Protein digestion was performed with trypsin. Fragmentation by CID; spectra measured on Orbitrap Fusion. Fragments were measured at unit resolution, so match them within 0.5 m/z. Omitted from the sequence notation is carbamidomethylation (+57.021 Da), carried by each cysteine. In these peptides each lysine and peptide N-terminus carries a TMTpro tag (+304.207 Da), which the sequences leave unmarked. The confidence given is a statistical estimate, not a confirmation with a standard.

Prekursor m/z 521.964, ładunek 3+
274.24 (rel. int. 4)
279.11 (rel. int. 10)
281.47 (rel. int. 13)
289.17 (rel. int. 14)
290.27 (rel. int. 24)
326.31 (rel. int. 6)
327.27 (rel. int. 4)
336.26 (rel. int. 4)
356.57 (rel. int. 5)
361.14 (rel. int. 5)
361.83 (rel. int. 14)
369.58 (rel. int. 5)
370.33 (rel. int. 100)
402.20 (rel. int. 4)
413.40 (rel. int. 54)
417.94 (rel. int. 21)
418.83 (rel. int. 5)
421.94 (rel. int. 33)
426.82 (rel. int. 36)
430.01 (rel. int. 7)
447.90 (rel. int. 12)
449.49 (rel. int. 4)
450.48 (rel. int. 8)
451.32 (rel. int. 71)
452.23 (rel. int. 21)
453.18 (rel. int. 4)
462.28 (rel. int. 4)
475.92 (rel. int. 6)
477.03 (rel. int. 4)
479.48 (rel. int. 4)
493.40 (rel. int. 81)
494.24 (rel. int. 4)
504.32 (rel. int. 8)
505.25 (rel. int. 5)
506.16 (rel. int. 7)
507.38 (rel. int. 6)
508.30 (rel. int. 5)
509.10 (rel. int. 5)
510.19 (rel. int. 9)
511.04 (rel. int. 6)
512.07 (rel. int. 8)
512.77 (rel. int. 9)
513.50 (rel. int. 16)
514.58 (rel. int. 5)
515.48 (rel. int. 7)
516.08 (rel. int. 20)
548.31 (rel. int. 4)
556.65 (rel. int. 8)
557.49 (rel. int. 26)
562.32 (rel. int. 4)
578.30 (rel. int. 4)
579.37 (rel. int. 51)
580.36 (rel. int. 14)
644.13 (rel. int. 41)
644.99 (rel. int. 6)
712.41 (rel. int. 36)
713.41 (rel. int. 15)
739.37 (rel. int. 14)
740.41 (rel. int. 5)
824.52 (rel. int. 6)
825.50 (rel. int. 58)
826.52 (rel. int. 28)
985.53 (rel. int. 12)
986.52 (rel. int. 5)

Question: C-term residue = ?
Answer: K, lysine.

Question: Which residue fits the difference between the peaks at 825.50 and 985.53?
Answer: The separation is 160.03, consistent with cysteine (C) with carbamidomethylation at residue mass 160.03.

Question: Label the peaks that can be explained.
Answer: y1 451.32; y2 579.37; y2++ 290.27; y3 739.37; y3++ 370.33; y4++ 426.82; y6++ 556.65; b3 712.41; b4 825.50; b4++ 413.40; b5 985.53; b5++ 493.40; b6++ 557.49; y2-NH3 562.32; p-H2O+++ 516.08; y2 isotope 580.36; b3 isotope 713.41; y3 isotope 740.41; b4 isotope 826.52; b5 isotope 986.52

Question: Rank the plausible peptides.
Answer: FPYLCQK 99%

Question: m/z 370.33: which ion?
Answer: m/z 370.33 is y3++: the last 3 residues (CQK), charge 2+.